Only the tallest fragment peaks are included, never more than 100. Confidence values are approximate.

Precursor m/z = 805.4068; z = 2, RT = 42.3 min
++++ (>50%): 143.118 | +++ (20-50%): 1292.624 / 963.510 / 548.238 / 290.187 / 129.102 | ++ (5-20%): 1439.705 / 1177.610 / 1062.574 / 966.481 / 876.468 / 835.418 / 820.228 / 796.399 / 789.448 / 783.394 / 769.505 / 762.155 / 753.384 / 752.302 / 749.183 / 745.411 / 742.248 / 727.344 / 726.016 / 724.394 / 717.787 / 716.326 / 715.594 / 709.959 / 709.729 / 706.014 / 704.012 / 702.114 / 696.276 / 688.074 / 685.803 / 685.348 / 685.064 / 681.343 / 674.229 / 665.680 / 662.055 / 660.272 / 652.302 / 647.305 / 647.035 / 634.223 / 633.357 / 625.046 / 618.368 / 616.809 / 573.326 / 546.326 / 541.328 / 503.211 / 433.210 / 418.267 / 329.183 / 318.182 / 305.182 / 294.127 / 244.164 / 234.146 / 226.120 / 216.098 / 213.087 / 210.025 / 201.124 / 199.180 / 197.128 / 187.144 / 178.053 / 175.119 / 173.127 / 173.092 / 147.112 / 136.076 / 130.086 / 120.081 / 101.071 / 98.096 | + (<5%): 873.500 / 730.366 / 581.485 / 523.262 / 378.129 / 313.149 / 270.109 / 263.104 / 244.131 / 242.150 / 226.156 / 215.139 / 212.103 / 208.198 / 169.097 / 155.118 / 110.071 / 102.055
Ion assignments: 143.12 is a1; 290.19 is a2; 129.10 is y1-H2O; 963.51 is y10; 548.24 is b4; 1292.62 is y13; 120.08 is imm(F); 318.18 is b2; 633.36 is y6; 796.40 is parent-H2O^2; 789.45 is y8; 1177.61 is y12; 433.21 is b3; 418.27 is y4; 305.18 is y3; 1439.71 is y14; 147.11 is y1; 1062.57 is y11; 226.12 is SGV-H2O internal; 130.09 is y1-NH3; 216.10 is SQ internal; 546.33 is y5; 329.18 is SQL internal; 716.33 is b6-H2O; 647.31 is b5; 234.15 is y2; 101.07 is imm(Q); 378.13 is FDD internal; 263.10 is FD internal; 242.15 is QL internal; 244.13 is SGV internal
Potential peptides:
1. [+57.0215]-IFDDVSSGVSQLASK, 0.85
Chemical formula: C69H112N18O26 | Share of listed intensity explained: 50% | Bond coverage: 12 of 14 | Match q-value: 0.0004 | Observed mass: 1608.799 Da | Stretches of unproven order: G8-V9

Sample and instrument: The specimen is from Mus musculus. The sample: material: keratinocytes; genotype: Cre-inducible TurboID-MAP3K1 transgenic. Proteolytic enzyme: trypsin. The measurements used Orbitrap Eclipse as the mass spectrometer and HCD for fragmentation.